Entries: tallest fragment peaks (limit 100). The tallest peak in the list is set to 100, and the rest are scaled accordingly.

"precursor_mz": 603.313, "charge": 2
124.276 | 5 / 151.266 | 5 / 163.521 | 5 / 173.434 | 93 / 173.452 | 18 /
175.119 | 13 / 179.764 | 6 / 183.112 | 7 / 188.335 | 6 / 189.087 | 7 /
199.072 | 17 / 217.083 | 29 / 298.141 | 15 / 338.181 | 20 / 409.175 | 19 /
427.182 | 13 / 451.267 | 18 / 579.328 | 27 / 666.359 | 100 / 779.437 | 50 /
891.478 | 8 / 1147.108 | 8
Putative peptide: [-17.0265]-QVSELSQLYR
Posterior probability: 99%
Modifications: cyclisation to pyroglutamate on the N-terminus | Elemental formula: C53H84N14O18 | Backbone bonds with an ion: 7 of 9 | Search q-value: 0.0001 | Protein's organism: Mus musculus | Observed mass: 1204.611 Da | Order not shown by the fragments: Q1-S3
Fragment annotation:
- y1, 175.119
- y2, 338.181
- y3, 451.267
- y4, 579.328
- y5, 666.359
- y6, 779.437
- b3, 298.141
- b4, 427.182
- b4-H2O, 409.175
- a2, 183.112
- int(SE-CO), 189.087
- int(SE-H2O), 199.072
- int(SE), 217.083

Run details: Sample from Mus musculus. Sample conditions: material: testis lysate; treatment: SLX/SLXL1 antibody immunoprecipitation. Enzyme: trypsin. Fragmentation: HCD.